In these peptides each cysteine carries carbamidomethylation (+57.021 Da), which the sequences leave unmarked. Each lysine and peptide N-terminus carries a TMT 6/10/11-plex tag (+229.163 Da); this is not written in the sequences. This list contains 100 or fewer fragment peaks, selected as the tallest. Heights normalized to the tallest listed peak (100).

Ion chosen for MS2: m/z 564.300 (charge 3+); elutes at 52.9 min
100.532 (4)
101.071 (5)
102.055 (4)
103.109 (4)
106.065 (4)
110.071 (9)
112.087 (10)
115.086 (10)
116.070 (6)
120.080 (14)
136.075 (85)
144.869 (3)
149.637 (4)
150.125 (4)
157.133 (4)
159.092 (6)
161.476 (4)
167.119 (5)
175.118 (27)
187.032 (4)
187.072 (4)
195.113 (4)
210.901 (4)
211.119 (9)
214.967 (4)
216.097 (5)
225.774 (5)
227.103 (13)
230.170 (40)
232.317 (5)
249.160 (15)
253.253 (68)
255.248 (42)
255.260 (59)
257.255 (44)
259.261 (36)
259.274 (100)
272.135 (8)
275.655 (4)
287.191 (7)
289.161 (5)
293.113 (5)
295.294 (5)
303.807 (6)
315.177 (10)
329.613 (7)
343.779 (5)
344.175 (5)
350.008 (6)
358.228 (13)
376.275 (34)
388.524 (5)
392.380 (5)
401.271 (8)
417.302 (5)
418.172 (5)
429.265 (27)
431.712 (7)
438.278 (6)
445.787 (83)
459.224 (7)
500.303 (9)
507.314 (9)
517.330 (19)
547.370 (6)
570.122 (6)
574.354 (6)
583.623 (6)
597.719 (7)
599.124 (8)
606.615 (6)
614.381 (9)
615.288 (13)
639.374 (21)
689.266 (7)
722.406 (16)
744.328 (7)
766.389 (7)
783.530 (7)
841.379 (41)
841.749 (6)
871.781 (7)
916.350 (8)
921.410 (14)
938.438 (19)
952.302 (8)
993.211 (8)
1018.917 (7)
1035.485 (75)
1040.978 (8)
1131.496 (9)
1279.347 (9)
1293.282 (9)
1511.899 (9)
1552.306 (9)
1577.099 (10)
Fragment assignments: 175.118 (y1) | 289.161 (y2) | 615.288 (y4) | 744.328 (y5) | 841.379 (y6) | 938.438 (y7) | 1035.485 (y8) | 287.191 (b1) | 358.228 (b2) | 429.265 (b3) | 500.303 (b4) | 272.135 (y2-NH3) | 921.410 (y7-NH3) | 639.374 (b5-NH3) | 401.271 (a3) | 102.055 (imm E) | 112.087 (imm R-NH3) | 136.075 (imm Y) | 230.170 (whole tag)
Proposed peptide: GAAARPPPEYYNR
How sure: 0.99
Runners-up: none close
Mods: only the fixed ones
Molecular formula: C73[13C]4H116N21[15N]O21
Backbone bonds with an ion: 11 of 12
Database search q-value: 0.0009
Taxon: Mytilus galloprovincialis
Observed mass: 1689.878 Da

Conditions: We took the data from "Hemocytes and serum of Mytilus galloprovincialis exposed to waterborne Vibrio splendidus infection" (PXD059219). The sample comes from Mytilus galloprovincialis. Hemolymph pools centrifuged into hemocytes and serum; urea/thiourea/CHAPS lysis, acetone precipitation, TCEP/IAA, trypsin digestion; TMT-10plex labelling (5 control, 5 infected), high-pH reversed-phase fractionation into 8 fractions; nanoLC-MS/MS on LTQ-Orbitrap Elite. Recorded for this sample: run type: fraction series; material: hemocytes; tmt mix: 5 control and 5 Vibrio splendidus infected pools; fraction: high pH fraction 4. Proteolysis was carried out with trypsin. MS instrument: LTQ Orbitrap Elite.